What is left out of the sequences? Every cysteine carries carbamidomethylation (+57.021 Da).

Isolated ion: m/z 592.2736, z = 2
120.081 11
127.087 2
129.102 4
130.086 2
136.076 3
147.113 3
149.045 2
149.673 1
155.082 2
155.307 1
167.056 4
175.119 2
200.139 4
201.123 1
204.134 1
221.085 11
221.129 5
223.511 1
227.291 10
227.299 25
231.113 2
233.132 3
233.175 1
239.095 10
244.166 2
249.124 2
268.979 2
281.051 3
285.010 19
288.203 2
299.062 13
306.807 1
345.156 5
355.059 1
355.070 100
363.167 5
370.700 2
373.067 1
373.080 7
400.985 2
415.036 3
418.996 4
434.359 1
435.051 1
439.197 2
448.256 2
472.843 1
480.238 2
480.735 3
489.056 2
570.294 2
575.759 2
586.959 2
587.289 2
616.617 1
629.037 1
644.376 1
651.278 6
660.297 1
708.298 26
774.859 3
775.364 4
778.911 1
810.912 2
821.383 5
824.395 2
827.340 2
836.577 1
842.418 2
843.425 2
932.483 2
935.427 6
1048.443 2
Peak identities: y(1) +R (175.119) | y(3) +TM[+31.9898] (439.197) | y(5) +PD (651.278) | y(6) +G (708.298) | y(7) +I (821.383) | y(8) +N (935.427) | b(2) +FT (249.124) | b(3) +N (363.167) | b(2)-H2O (231.113) | b(3)-H2O (345.156) | a(2) (221.129) | imm F (120.081)
Match: FTNIGPDTM[+31.9898]R
P(correct): 0.90
Other contenders: none
Theoretical neutral mass: 1182.5339 Da
Matched intensity: 21%
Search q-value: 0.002
From protein: Fibronectin (FN1, P02751)
Residues: 1366-1375
Species: Homo sapiens
Measured neutral mass: 1182.533 Da
Order taken from the database: F1-T2, P6-D7, T8-M9

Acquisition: Biological source: Homo sapiens. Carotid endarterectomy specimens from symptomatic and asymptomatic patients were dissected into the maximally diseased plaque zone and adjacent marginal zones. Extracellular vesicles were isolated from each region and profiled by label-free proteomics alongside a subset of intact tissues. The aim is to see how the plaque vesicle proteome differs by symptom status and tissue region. Enzymatic digestion was performed using trypsin. Acquisition: HCD on Orbitrap Exploris 480.